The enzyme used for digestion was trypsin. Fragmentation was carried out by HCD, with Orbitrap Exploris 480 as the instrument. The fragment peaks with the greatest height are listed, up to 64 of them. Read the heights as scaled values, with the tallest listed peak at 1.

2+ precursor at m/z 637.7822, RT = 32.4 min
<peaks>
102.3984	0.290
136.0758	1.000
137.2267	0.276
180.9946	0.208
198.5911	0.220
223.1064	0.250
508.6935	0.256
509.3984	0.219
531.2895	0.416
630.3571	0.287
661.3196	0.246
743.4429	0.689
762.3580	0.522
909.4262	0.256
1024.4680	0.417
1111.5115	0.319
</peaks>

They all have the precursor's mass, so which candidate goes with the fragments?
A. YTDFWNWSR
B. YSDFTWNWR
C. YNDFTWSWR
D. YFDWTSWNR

B, namely YSDFTWNWR.

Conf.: firm
Peak labels: 136.0758 is immonium Y | 762.3580 is y5 | 1024.4680 is y7 | 1111.5115 is y8 | 909.4262 is y6 | 223.1064 is a2 | 661.3196 is y4